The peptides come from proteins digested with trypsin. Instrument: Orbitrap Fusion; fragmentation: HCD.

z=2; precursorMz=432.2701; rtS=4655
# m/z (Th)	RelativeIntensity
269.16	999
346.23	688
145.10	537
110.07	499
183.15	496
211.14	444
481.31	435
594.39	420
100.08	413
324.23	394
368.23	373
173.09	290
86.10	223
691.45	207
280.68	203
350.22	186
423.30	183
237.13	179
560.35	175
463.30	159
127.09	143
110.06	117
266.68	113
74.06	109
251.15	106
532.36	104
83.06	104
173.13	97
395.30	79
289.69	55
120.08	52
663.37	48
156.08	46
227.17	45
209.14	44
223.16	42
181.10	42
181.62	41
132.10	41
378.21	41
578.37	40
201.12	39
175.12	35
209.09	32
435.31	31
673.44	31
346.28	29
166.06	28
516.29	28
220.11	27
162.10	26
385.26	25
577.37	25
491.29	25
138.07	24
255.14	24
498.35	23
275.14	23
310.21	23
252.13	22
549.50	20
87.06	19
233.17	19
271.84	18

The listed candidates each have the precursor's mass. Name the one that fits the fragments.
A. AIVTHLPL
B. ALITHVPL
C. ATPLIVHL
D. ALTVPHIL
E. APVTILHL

Selected: C, ATPLIVHL. Counting the matched b and y ions gives 1 for A, 1 for B, 8 for C, 3 for D and 2 for E.

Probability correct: 99%
Matched peaks:
mz,ion
269.16,y2
346.23,y6++
145.10,a2
110.07,imm(H)
183.15,int. PL-CO
211.14,int. PL
481.31,y4
594.39,y5
324.23,int. PLI
368.23,y3
173.09,b2
86.10,imm(L/I)
691.45,y6
350.22,y3-H2O
423.30,int. PLIV
237.13,int. VH
560.35,int. PLIVH
463.30,y4-H2O
74.06,imm(T)
251.15,y2-H2O
227.17,int. LI
209.14,int. VH-CO
132.10,y1
577.37,b6-H2O
252.13,b3-H2O